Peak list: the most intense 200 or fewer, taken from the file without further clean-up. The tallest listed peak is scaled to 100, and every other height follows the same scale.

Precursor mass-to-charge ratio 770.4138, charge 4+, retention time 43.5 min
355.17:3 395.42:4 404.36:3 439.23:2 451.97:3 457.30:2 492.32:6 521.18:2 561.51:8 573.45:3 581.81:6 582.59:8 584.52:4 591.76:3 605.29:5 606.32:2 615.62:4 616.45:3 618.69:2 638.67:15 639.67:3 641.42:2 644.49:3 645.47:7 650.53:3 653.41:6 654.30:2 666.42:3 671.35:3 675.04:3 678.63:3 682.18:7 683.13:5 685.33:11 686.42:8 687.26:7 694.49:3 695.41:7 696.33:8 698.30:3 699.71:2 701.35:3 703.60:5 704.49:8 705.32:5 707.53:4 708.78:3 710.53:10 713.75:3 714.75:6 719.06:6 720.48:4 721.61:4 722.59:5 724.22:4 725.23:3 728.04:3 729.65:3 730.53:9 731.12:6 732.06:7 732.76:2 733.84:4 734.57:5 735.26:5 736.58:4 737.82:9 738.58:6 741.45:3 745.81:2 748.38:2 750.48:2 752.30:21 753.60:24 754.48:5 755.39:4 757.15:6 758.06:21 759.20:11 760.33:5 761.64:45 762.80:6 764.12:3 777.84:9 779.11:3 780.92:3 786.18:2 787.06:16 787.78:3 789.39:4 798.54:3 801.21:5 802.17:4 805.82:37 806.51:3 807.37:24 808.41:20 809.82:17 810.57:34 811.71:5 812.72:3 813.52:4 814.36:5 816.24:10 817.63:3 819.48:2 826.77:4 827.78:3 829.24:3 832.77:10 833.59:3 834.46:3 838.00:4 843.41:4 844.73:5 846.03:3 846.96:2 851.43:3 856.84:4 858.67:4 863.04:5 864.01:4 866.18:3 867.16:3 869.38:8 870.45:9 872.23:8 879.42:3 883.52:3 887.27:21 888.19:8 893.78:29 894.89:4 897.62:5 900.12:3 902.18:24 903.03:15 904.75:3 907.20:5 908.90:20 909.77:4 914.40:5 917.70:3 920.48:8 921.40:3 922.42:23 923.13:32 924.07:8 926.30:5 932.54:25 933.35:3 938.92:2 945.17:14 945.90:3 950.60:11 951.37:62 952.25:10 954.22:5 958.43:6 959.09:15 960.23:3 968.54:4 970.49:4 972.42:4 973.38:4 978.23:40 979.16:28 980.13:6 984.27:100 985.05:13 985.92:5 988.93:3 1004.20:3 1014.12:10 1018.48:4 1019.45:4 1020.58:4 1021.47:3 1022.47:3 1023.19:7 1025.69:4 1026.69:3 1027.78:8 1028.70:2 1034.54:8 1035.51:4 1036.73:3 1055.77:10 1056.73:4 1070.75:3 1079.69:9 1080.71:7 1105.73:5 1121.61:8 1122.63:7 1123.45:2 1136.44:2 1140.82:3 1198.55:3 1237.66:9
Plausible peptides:
- KVGDALTLAVGHLDDLPGALSNLSDLHAHK at M+1 85%
- another sequence or form 15%
Modifications: none
Elemental formula: C135H221N39O43
Matched intensity: 27%
Backbone bonds with an ion: 14 of 29
Measured neutral mass: 3077.626 Da (M+1 peak)
Order taken from the database: V2-T7, L8-V10, H12-L13, P17-G18, S24-H27, A28-K30
Peaks accounted for: 355.17 -> y(3) | 807.37 -> y(7) | 920.48 -> y(8) | 1034.54 -> y(9) | 1121.61 -> y(10) | 730.53 -> y(14) 2+ | 902.18 -> y(17) 2+ | 1055.77 -> y(20) 2+ | 984.27 -> y(29) 3+ | 685.33 -> b(7) | 968.54 -> b(10) | 1025.69 -> b(11) | 638.67 -> b(13) 2+ | 753.60 -> b(15) 2+ | 809.82 -> b(16) 2+ | 887.27 -> b(18) 2+ | 922.42 -> b(19) 2+ | 1079.69 -> b(22) 2+ | 758.06 -> b(23) 3+ | 950.60 -> b(10)-H2O | 787.06 -> y(15) 2+ or b(24) 3+ | 893.78 -> y(26) 3+ or y(17)-NH3 2+ | 921.40 -> y(8) M+1 | 1035.51 -> y(9) M+1 | 1122.63 -> y(10) M+1

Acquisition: The material is from Equus caballus. Digestion was done with trypsin. Run on Orbitrap Fusion. Low-resolution MS/MS; allow 0.5 m/z on fragment masses.